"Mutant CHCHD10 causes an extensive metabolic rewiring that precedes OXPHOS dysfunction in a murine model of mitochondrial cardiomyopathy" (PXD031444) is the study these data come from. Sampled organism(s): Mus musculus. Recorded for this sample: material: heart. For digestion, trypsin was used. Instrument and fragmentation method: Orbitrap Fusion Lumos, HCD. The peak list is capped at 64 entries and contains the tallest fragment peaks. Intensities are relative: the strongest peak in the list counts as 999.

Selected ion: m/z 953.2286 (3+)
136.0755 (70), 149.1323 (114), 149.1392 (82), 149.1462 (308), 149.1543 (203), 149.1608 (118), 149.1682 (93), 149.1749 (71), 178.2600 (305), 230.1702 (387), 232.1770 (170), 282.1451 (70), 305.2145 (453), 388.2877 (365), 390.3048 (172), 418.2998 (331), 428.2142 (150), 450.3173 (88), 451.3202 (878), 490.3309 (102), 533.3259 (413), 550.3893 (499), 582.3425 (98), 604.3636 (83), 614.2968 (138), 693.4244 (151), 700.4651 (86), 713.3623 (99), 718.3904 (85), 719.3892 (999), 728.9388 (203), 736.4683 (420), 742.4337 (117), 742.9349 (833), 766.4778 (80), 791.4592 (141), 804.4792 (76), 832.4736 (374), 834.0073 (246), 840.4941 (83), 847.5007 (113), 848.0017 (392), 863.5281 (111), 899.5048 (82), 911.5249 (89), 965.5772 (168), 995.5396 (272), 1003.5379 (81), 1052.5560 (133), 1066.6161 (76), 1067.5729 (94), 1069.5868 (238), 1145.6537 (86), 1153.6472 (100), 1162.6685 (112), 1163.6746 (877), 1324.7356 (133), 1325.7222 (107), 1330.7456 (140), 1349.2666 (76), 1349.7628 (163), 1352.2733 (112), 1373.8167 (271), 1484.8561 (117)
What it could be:
- [TMTpro]-IDADIYGK[TMTpro]PIPTTQWVK[TMTpro], 0.99
Modified residues: a TMTpro tag on the N-terminus, a TMTpro tag on K8 and a TMTpro tag on K17; Calculated mass: 2856.6571 Da; Intensity explained: 65%; Protein: Titin (Ttn, A2ASS6); Residues: 24352-24368; Taxon: Mus musculus; Measured neutral mass: 2856.664 Da
Marked peaks: y1 +K[TMTpro] (451.3202); y2 +V (550.3893); y3 +W (736.4683); y5 +TQ (965.5772); y6 +T (1066.6161); y7 +P (1163.6746); y7++ (582.3425); y9 +PI (1373.8167); b1 +[TMTpro]-I (418.2998); b2 +D (533.3259); b3 +A (604.3636); b4 +D (719.3892); b5 +I (832.4736); b6 +Y (995.5396); b7 +G (1052.5560); b8 +K[TMTpro] (1484.8561); b8++ (742.9349); b9++ +P (791.4592); b10++ +I (848.0017); y4-NH3 (847.5007); y7-H2O (1145.6537); a1 (390.3048); a5 (804.4792); internal-PTTQ (428.2142); internal-GK[TMTpro] (490.3309); internal-PTTQW (614.2968); internal-GK[TMTpro]PI (700.4651); internal-PTTQWV (713.3623); internal-IYGK[TMTpro] (766.4778); Imm-Y (136.0755); tag ion (305.2145)